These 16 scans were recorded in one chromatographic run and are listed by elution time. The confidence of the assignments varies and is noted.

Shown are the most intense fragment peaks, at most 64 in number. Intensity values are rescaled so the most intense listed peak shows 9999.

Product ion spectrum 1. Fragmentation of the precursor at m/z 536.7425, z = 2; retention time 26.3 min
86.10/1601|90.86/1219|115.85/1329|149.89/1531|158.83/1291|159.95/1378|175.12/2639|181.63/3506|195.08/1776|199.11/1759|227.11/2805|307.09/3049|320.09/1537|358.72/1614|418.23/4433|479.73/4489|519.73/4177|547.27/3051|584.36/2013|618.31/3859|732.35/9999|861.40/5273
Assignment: NPENAEGWR
Estimated confidence: 99%
Alternatives: none found
Elemental formula: C45H65N15O16; Calculated monoisotopic mass: 1071.4734 Da; Mass error: -2.7 ppm; Explained intensity: 62%; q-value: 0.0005; Measured neutral mass: 1071.470 Da; Order not shown by the fragments: G7-W8
Marked peaks:
175.12	y1
418.23	y3
547.27	y4
618.31	y5
732.35	y6
861.40	y7
479.73	y8++
195.08	b2-NH3
199.11	PE-CO internal
227.11	PE internal

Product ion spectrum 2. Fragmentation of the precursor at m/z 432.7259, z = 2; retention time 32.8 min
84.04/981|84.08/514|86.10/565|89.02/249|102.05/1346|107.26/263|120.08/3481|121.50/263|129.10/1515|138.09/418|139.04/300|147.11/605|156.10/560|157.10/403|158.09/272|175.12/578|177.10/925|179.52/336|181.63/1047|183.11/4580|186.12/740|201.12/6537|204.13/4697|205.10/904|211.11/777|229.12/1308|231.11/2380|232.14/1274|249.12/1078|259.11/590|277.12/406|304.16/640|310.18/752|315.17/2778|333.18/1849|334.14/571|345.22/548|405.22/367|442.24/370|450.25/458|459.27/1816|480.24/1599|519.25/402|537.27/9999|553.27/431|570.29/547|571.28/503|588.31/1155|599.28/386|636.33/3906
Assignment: EVVGFEGK
Estimated confidence: 99%
Alternatives: none found
Elemental formula: C39H61N9O13; Calculated monoisotopic mass: 863.4389 Da; Mass error: -1.9 ppm; Explained intensity: 71%; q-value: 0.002; Measured neutral mass: 863.437 Da; Order not shown by the fragments: E1-V2
Marked peaks:
147.11	y1
204.13	y2
333.18	y3
480.24	y4
537.27	y5
636.33	y6
229.12	b2
129.10	y1-H2O
186.12	y2-H2O
315.17	y3-H2O
519.25	y5-H2O
211.11	b2-H2O
310.18	b3-H2O
102.05	a1
201.12	a2
157.10	VG internal
177.10	GF-CO internal
205.10	GF internal
249.12	FE-CO internal
259.11	FE-H2O internal
277.12	FE internal
304.16	VGF internal
334.14	GFE internal
84.04	immonium E-H2O
84.08	immonium K-NH3
120.08	immonium F

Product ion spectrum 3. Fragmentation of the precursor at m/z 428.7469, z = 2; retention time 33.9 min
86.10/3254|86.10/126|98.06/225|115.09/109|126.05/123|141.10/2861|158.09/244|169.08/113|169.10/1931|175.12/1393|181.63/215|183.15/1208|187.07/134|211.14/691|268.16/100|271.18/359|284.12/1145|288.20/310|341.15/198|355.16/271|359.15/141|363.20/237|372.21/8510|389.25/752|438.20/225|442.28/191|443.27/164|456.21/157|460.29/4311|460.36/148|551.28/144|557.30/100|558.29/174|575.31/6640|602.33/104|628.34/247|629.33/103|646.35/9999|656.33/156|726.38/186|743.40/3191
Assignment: LPADATLR
Estimated confidence: 99%
Alternatives: none found
Elemental formula: C37H65N11O12; Calculated monoisotopic mass: 855.4814 Da; Mass error: -2.5 ppm; Explained intensity: 96%; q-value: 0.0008; Measured neutral mass: 855.479 Da; Order not shown by the fragments: none
Marked peaks:
175.12	y1
288.20	y2
389.25	y3
460.29	y4
575.31	y5
646.35	y6
743.40	y7
372.21	y7++
211.14	b2
158.09	y1-NH3
271.18	y2-NH3
442.28	y4-H2O
557.30	y5-H2O
558.29	y5-NH3
628.34	y6-H2O
629.33	y6-NH3
726.38	y7-NH3
363.20	y7-H2O++
551.28	b6-H2O
183.15	a2
141.10	PA-CO internal
169.10	PA internal
187.07	AD internal
284.12	PAD internal
355.16	PADA internal
359.15	ADAT internal
456.21	PADAT internal
86.10	immonium L/I

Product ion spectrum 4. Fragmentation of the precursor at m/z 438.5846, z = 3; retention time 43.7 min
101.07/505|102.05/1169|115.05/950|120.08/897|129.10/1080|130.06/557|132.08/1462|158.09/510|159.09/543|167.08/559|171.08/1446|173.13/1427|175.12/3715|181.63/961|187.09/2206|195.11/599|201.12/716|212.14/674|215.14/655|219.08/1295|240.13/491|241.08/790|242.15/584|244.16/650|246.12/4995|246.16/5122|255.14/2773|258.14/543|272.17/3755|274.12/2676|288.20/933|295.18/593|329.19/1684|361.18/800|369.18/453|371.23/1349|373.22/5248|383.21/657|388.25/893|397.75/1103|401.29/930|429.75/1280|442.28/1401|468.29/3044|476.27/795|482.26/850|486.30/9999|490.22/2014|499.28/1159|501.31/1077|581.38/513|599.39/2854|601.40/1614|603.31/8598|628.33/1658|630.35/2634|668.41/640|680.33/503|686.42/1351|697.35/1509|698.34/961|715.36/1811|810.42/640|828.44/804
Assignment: KEIQESLLTPR
Estimated confidence: 99%
Alternatives: none found
Elemental formula: C57H100N16O19; Calculated monoisotopic mass: 1312.7351 Da; Mass error: -2.4 ppm; Explained intensity: 47%; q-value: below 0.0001; Organism: Arabidopsis thaliana; Measured neutral mass: 1312.732 Da; Order not shown by the fragments: K1-E2
Marked peaks:
175.12	y1
272.17	y2
373.22	y3
486.30	y4
599.39	y5
686.42	y6
258.14	b2
371.23	b3
499.28	b4
628.33	b5
715.36	b6
828.44	b7
158.09	y1-NH3
255.14	y2-NH3
468.29	y4-H2O
581.38	y5-H2O
668.41	y6-H2O
240.13	b2-H2O
482.26	b4-NH3
697.35	b6-H2O
810.42	b7-H2O
173.13	SL-CO internal
201.12	SL internal
215.14	LT internal
242.15	IQ internal
101.07	immonium Q
102.05	immonium E

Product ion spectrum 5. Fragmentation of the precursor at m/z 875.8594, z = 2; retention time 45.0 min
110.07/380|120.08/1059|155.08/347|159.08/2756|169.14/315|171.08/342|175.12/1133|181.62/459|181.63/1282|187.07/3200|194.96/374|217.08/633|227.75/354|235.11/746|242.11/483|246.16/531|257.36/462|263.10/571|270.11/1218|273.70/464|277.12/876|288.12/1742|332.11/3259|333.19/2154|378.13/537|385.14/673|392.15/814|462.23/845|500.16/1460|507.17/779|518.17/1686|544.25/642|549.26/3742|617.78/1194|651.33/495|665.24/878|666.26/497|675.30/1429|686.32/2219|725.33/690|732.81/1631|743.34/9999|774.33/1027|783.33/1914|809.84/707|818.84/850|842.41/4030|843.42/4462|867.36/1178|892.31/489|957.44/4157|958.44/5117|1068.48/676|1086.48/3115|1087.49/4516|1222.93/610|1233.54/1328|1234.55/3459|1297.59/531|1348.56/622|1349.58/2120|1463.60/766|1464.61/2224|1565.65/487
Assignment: DATDDFEDVGHSESAR
Estimated confidence: 99%
Alternatives: none found
Elemental formula: C70H103N21O32; Calculated monoisotopic mass: 1749.7078 Da; Mass error: -2.0 ppm; Explained intensity: 60%; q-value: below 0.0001; Measured neutral mass: 1749.704 Da; Order not shown by the fragments: D1-A2
Marked peaks:
175.12	y1
246.16	y2
333.19	y3
462.23	y4
549.26	y5
686.32	y6
743.34	y7
842.41	y8
957.44	y9
1086.48	y10
1233.54	y11
1348.56	y12
1463.60	y13
187.07	b2
288.12	b3
518.17	b5
665.24	b6
725.33	y7-H2O
1068.48	y10-H2O
809.84	y15-NH3++
270.11	b3-H2O
385.14	b4-H2O
500.16	b5-H2O
159.08	a2
217.08	TD internal
235.11	DF-CO internal
263.10	DF internal
277.12	FE internal
332.11	TDD internal
378.13	DDF internal
392.15	DFE internal
507.17	DDFE internal
110.07	immonium H
120.08	immonium F

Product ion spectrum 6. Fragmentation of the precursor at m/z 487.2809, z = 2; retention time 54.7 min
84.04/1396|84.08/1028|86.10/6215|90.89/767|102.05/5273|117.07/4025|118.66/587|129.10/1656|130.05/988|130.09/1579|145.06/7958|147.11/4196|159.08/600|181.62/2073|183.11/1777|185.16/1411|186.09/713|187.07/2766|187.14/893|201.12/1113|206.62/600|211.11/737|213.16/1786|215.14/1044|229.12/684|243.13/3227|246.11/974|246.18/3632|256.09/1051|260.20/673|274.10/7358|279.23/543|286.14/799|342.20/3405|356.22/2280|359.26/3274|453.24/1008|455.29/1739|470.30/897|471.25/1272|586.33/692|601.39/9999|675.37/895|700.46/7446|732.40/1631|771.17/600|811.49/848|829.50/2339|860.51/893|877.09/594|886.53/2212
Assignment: SGEVLEIVK
Estimated confidence: 99%
Alternatives: none found
Elemental formula: C43H76N10O15; Calculated monoisotopic mass: 972.5492 Da; Mass error: -2.0 ppm; Explained intensity: 86%; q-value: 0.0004; Measured neutral mass: 972.547 Da; Order not shown by the fragments: L5-E6
Marked peaks:
147.11	y1
246.18	y2
359.26	y3
601.39	y5
700.46	y6
829.50	y7
886.53	y8
145.06	b2
274.10	b3
129.10	y1-H2O
130.09	y1-NH3
470.30	y4-H2O
811.49	y7-H2O
256.09	b3-H2O
117.07	a2
246.11	a3
159.08	GE-CO internal
185.16	VL-CO internal
187.07	GE internal
201.12	EV-CO internal
211.11	EV-H2O internal
213.16	VL internal
215.14	LE-CO internal
229.12	EV internal
243.13	LE internal
286.14	GEV internal
342.20	EVL internal
356.22	LEI internal
455.29	VLEI internal
471.25	EVLE internal
84.04	immonium E-H2O
84.08	immonium K-NH3
86.10	immonium L/I
102.05	immonium E

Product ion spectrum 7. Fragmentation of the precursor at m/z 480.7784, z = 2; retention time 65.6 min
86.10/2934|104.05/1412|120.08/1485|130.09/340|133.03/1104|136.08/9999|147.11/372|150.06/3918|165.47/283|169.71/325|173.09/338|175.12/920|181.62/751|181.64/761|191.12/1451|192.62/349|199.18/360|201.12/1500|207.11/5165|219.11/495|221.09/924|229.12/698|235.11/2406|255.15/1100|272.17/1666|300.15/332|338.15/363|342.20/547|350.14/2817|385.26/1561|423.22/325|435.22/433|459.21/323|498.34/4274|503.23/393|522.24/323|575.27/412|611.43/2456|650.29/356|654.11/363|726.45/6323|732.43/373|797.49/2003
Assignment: YADIIIPR
Estimated confidence: 99%
Alternatives: none found
Elemental formula: C45H73N11O12; Calculated monoisotopic mass: 959.5440 Da; Mass error: -1.8 ppm; Explained intensity: 72%; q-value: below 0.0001; Measured neutral mass: 959.542 Da; Order not shown by the fragments: none
Marked peaks:
175.12	y1
272.17	y2
385.26	y3
498.34	y4
611.43	y5
726.45	y6
797.49	y7
235.11	b2
350.14	b3
255.15	y2-NH3
207.11	a2
201.12	DI-CO internal
229.12	DI internal
300.15	ADI internal
342.20	DII internal
86.10	immonium L/I
136.08	immonium Y

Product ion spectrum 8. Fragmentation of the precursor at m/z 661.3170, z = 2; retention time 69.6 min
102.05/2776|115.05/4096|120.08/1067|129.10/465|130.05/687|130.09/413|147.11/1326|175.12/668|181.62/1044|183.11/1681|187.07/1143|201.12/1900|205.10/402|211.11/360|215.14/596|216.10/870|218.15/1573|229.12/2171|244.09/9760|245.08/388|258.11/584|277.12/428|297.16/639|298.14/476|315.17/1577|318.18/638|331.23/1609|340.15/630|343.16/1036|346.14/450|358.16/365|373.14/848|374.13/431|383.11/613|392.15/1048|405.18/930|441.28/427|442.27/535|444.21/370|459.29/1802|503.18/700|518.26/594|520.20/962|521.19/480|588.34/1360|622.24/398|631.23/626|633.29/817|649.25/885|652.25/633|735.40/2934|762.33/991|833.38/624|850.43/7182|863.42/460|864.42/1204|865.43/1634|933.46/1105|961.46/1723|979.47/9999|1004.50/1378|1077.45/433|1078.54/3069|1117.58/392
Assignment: GGEVEDFEQLAK
Estimated confidence: 99%
Alternatives: none found
Elemental formula: C57H88N14O22; Calculated monoisotopic mass: 1320.6198 Da; Mass error: -0.2 ppm; Explained intensity: 76%; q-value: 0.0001; Measured neutral mass: 1320.619 Da; Order not shown by the fragments: none
Marked peaks:
147.11	y1
218.15	y2
331.23	y3
459.29	y4
588.34	y5
735.40	y6
850.43	y7
979.47	y8
1078.54	y9
115.05	b2
244.09	b3
343.16	b4
129.10	y1-H2O
130.09	y1-NH3
201.12	y2-NH3
441.28	y4-H2O
442.27	y4-NH3
961.46	y8-H2O
216.10	a3
315.17	a4
187.07	GE internal
211.11	EV-H2O internal
229.12	EV internal
245.08	ED internal
258.11	EQ internal
277.12	FE internal
340.15	EVE-H2O internal
358.16	EVE internal
374.13	EDF-H2O internal
392.15	EDF internal
405.18	FEQ internal
518.26	FEQL internal
520.20	DFEQ internal
521.19	EDFE internal
102.05	immonium E
120.08	immonium F

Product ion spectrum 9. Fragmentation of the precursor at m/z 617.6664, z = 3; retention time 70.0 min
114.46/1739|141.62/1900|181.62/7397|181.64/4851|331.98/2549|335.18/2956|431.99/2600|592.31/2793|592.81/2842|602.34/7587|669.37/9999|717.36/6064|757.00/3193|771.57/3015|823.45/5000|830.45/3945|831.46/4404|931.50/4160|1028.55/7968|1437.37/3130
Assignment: KGVQGAQPGPTLDWIQR
Estimated confidence: 90%
Alternatives: none found
Elemental formula: C82H131N25O24; Calculated monoisotopic mass: 1849.9799 Da; Mass error: -1.4 ppm; Explained intensity: 51%; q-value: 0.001; Measured neutral mass: 1849.977 Da; Order not shown by the fragments: K1-Q7, P8-G9, W14-R17
Marked peaks:
602.34	y4
717.36	y5
830.45	y6
931.50	y7
1028.55	y8
669.37	b7
823.45	b9

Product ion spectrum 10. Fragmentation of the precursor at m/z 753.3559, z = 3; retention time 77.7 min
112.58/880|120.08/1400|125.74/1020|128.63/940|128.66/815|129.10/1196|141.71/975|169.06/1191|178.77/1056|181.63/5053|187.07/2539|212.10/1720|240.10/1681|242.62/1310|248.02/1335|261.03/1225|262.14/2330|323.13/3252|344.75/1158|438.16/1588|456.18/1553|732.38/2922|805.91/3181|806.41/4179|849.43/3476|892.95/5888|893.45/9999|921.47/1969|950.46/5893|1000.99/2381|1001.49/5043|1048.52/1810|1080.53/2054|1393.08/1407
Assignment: EGATDSSFSAIRDPTQFSVDK
Estimated confidence: 90%
Alternatives: none found
Elemental formula: C96H148N26O37; Calculated monoisotopic mass: 2257.0499 Da; Mass error: -1.8 ppm; Explained intensity: 66%; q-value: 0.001; Measured neutral mass: 2257.046 Da; Order not shown by the fragments: E1-G2, S9-D13, P14-V19, D20-K21
Marked peaks:
262.14	y2
921.47	y8
732.38	y13++
805.91	y14++
849.43	y15++
892.95	y16++
950.46	y17++
1000.99	y18++
187.07	b2
806.41	y7-H2O
169.06	b2-H2O
240.10	b3-H2O
456.18	b5-H2O
120.08	immonium F
893.45	y16++ 13C
1001.49	y18++ 13C

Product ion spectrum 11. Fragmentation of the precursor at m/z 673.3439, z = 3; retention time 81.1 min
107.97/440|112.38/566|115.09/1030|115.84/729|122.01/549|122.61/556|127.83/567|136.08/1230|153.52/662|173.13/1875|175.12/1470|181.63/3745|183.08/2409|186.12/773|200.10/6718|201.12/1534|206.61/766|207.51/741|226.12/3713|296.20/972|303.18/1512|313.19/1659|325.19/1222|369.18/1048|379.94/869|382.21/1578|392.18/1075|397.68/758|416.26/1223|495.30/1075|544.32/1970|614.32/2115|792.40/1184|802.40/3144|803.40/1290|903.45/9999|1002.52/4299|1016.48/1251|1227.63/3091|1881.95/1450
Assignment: AQISIYDPQVTEEQIQR
Estimated confidence: 99%
Alternatives: none found
Elemental formula: C87H140N24O31; Calculated monoisotopic mass: 2017.0116 Da; Mass error: -0.9 ppm; Explained intensity: 71%; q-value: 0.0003; Organism: Arabidopsis thaliana; Measured neutral mass: 2017.010 Da; Order not shown by the fragments: A1-Q2, S4-D7, P8-Q9
Marked peaks:
175.12	y1
303.18	y2
416.26	y3
544.32	y4
802.40	y6
903.45	y7
1002.52	y8
1227.63	y10
614.32	y10++
200.10	b2
313.19	b3
183.08	b2-NH3
382.21	b4-H2O
495.30	b5-H2O
173.13	IS-CO internal
201.12	IS internal
226.12	PQ internal
325.19	PQV internal
136.08	immonium Y

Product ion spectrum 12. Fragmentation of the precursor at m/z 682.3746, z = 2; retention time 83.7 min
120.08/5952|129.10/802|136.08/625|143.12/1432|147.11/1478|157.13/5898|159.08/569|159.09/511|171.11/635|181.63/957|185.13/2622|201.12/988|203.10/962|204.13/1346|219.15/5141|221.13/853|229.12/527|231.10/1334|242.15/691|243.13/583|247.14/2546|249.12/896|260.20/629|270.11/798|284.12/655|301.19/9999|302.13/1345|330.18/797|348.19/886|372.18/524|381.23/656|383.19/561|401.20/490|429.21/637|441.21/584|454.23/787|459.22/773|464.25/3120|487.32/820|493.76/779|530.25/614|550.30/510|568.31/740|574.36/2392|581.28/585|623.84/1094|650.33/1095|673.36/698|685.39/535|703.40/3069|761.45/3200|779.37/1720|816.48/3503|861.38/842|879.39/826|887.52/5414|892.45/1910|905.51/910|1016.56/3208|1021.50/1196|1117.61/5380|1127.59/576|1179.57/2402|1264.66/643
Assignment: VFTEALESGGIIK
Estimated confidence: 99%
Alternatives: none found
Elemental formula: C62H102N14O20; Calculated monoisotopic mass: 1362.7395 Da; Mass error: -3.5 ppm; Explained intensity: 53%; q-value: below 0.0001; Measured neutral mass: 1362.735 Da; Order not shown by the fragments: G9-I11
Marked peaks:
147.11	y1
260.20	y2
487.32	y5
574.36	y6
703.40	y7
816.48	y8
887.52	y9
1016.56	y10
1117.61	y11
1264.66	y12
247.14	b2
348.19	b3
129.10	y1-H2O
685.39	y7-H2O
550.30	y11-H2O++
623.84	y12-H2O++
330.18	b3-H2O
459.22	b4-H2O
530.25	b5-H2O
219.15	a2
143.12	GI-CO internal
171.11	GI internal
203.10	TE-CO internal
221.13	FT-CO internal
231.10	TE internal
243.13	LE internal
249.12	FT internal
284.12	TEA-H2O internal
302.13	TEA internal
401.20	ALES internal
120.08	immonium F
Probable second peptide in the scan: ALGTEIEWYPGK/2 at m/z 682.35, with b2 185.13, y2 204.13, b3 242.15, y3 301.19, y4 464.25, y5 650.33, y6 779.37, y7 892.45, y8 1021.50, y10 1179.57

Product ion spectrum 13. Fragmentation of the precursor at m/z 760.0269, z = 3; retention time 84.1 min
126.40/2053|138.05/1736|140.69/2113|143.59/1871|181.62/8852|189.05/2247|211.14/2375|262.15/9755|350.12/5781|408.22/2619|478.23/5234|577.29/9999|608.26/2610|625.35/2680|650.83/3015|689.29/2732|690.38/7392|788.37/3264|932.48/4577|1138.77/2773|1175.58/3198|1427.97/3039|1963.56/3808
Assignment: AMM[+15.9949]EPLVDTVDQNQIVTDSR
Estimated confidence: 60%
Alternatives: AM[+15.9949]MEPLVDTVDQNQIVTDSR, 30%
These differ only in where the modification sits.
Measured neutral mass: 2277.059 Da
Marked peaks for the leading candidate:
262.15	y2
478.23	y4
577.29	y5
690.38	y6
932.48	y8
1175.58	y10
350.12	b3
689.29	b6
788.37	b7
211.14	PL internal
625.35	PLVDTV internal

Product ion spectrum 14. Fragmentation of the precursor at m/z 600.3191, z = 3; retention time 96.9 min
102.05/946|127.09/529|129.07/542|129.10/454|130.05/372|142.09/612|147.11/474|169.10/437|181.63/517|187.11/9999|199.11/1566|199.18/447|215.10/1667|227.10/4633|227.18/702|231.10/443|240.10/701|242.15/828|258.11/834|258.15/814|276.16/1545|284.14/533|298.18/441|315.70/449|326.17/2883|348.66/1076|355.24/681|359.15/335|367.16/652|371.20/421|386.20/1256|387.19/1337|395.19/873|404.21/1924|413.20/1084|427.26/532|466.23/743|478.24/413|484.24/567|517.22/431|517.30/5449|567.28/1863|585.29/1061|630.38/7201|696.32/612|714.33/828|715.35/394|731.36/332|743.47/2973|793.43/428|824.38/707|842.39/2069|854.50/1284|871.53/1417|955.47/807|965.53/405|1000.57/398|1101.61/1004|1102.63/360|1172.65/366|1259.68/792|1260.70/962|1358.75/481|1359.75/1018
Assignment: DVPEVSATEQIILQEK
Estimated confidence: 99%
Alternatives: none found
Elemental formula: C78H131N19O29; Calculated monoisotopic mass: 1797.9360 Da; Mass error: -0.3 ppm; Explained intensity: 76%; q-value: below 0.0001; Organism: Arabidopsis thaliana; Measured neutral mass: 1797.935 Da; Order not shown by the fragments: D1-V2, P3-E4
Marked peaks:
147.11	y1
276.16	y2
404.21	y3
517.30	y4
630.38	y5
315.70	y5++
743.47	y6
871.53	y7
1000.57	y8
1101.61	y9
1172.65	y10
1259.68	y11
1358.75	y12
215.10	b2
129.10	y1-H2O
258.15	y2-H2O
386.20	y3-H2O
387.19	y3-NH3
854.50	y7-NH3
427.26	y7-H2O++
187.11	a2
199.11	PE-CO internal
199.18	II-CO internal
227.10	PE internal
227.18	II internal
231.10	TE internal
240.10	EQ-H2O internal
242.15	QI internal
258.11	EQ internal
326.17	VPE internal
355.24	QII internal
359.15	TEQ internal
371.20	EQI internal
413.20	PEVS internal
484.24	PEVSA internal
585.29	PEVSAT internal
102.05	immonium E

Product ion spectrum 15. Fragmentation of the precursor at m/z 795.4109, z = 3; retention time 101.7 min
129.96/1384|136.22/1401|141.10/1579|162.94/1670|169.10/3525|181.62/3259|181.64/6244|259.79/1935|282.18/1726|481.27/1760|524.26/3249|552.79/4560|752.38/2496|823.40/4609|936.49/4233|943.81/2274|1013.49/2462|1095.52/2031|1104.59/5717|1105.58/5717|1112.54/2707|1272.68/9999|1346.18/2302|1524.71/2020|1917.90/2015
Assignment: ELDKGNIENVPAPAIAIDYWR
Estimated confidence: 90%
Alternatives: none found
Elemental formula: C108H166N28O33; Calculated monoisotopic mass: 2383.2172 Da; Mass error: -2.7 ppm; Explained intensity: 65%; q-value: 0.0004; Measured neutral mass: 2383.211 Da; Order not shown by the fragments: E1-N9, P11-A12, P13-A14, I17-D18, Y19-W20
Marked peaks:
524.26	y3
752.38	y5
823.40	y6
936.49	y7
1104.59	y9
552.79	y9++
1272.68	y11
1013.49	b9
1112.54	b10
1105.58	b20++
1095.52	b10-NH3
141.10	PA-CO internal
169.10	PA internal

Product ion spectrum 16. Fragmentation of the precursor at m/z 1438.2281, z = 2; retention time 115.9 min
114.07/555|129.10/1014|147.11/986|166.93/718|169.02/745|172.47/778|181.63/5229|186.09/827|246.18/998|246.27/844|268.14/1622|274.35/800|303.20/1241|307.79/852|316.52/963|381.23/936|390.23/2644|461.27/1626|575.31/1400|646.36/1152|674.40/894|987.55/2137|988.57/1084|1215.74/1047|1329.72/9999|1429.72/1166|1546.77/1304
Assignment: [-17.0265]-QRIPPVLAELNDPMEEAETIANASGVK
Estimated confidence: 90%
Alternatives: none found
Elemental formula: C124H203N33O43S; Calculated monoisotopic mass: 2874.4433 Da; Mass error: -0.6 ppm; Explained intensity: 66%; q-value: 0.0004; Measured neutral mass: 2874.442 Da; Order not shown by the fragments: Q1-R2, P4-V6, L7-E9, L10-D12, P13-I20
Marked peaks:
147.11	y1
246.18	y2
303.20	y3
390.23	y4
461.27	y5
575.31	y6
646.36	y7
268.14	b2
381.23	b3
674.40	b6
987.55	b9
1329.72	b12
129.10	y1-H2O
1429.72	p-NH3++
186.09	AN internal

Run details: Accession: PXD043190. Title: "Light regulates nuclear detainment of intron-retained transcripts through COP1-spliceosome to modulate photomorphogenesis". The sample derives from Arabidopsis thaliana. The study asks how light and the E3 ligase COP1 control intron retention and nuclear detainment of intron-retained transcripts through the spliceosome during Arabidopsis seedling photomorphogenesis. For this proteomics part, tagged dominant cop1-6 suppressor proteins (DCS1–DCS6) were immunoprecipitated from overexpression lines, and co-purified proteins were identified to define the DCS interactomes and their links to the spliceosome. Sample details: genotype: DCS2 overexpression (YFP tag); treatment: immunoprecipitation bait DCS2 (YFP tag). Protease used: trypsin. For these measurements the instrument was Orbitrap Fusion and fragmentation was done by HCD.